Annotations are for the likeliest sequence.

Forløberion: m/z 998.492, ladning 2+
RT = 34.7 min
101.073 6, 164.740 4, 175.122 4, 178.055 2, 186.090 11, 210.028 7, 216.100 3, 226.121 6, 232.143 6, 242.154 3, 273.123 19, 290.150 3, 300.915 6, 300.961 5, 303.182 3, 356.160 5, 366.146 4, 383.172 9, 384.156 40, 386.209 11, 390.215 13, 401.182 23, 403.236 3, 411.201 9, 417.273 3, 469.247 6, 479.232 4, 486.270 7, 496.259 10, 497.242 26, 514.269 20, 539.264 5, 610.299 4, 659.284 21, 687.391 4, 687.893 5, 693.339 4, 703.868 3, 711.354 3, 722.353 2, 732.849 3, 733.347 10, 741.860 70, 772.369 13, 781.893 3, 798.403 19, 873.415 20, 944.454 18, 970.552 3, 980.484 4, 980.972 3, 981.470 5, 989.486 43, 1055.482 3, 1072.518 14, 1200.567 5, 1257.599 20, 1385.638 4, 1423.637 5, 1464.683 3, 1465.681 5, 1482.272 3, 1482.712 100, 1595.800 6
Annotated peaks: 101.073 [Q immonium], 175.122 [y1], 186.090 [internal GQ], 216.100 [internal SAG], 226.121 [internal PQ], 232.143 [y2], 242.154 [internal QL], 273.123 [internal SGQ], 303.182 [y3], 356.160 [a4], 366.146 [b4-H2O], 384.156 [b4], 386.209 [internal SGQL], 390.215 [y4], 411.201 [internal PQGQ], 469.247 [a5], 479.232 [b5-H2O], 497.242 [b5], 539.264 [internal PQGQQ], 610.299 [internal PQGQQA], 659.284 [y7-NH3], 693.339 [y14-NH3 2+], 722.353 [b7], 741.860 [y15-NH3 2+], 772.369 [y8-NH3], 798.403 [y16-NH3 2+], 873.415 [y9-NH3], 944.454 [y10-NH3], 989.486 [prec-H2O 2+], 1072.518 [y11-NH3], 1200.567 [y12-NH3], 1257.599 [y13-NH3], 1482.712 [y15-NH3], 1595.800 [y16-NH3]
Assignment: [Gln->pyro-Glu]-QSGQLPQGQQATINGDSAGR
Confidence: 0.90
Mods: cyclisation to pyroglutamate on the N-terminus
Formula: C80H130N28O32
Protein: ATP-dependent Clp protease ATP-binding subunit (KII88_08540, A0AB35G192)
Location: 53-72

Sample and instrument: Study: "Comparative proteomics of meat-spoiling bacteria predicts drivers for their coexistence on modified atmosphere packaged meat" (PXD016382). Sample details: material: bacterial cells; medium: meat simulation medium; time: exponential growth phase. The proteins underwent trypsin digestion. The fragmentation method was HCD, and the measurements were made on Q Exactive HF-X.